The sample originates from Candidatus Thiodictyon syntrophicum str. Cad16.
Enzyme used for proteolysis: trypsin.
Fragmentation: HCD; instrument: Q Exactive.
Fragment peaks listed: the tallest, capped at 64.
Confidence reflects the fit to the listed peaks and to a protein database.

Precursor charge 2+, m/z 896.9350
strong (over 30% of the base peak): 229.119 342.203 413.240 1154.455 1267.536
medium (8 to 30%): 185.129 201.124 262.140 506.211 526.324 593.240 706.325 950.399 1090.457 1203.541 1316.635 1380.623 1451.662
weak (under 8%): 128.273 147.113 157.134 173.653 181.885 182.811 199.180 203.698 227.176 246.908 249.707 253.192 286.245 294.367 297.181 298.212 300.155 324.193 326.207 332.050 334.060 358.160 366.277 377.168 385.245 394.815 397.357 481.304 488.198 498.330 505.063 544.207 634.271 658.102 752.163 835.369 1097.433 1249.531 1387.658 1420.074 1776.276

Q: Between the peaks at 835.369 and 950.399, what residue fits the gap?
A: gap=115.030; residue=aspartate (D); residue mass=115.027

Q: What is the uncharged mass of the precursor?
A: The neutral mass is 1791.855 Da, from (m/z − 1.00728) × 2.

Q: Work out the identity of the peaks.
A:
147.11: y1 +K
262.14: y2 +D
377.17: y3 +D
506.21: y4 +E
593.24: y5 +S
706.33: y6 +L
835.37: y7 +E
950.40: y8 +D
1097.43: y9 +M(ox)
1154.46: y10 +G
1267.54: y11 +L
634.27: y11(2+)
1380.62: y12 +I
1451.66: y13 +A
229.12: b2 +DI
342.20: b3 +I
413.24: b4 +A
526.32: b5 +I
488.20: y4-H2O
1090.46: y10-CH4SO
1203.54: y11-CH4SO
1249.53: y11-H2O
1387.66: y13-CH4SO
324.19: b3-H2O
201.12: a2
385.25: a4
498.33: a5
157.13: IA-CO internal
185.13: IA internal
199.18: II-CO internal
227.18: II internal
298.21: IIA internal
358.16: DEL internal

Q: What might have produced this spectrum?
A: DIIAILGM(ox)DELSEDDK [99%]

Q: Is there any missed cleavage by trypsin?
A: Zero.

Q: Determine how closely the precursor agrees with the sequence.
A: Since the calculated m/z is 896.9297, the error works out to +5.9 ppm.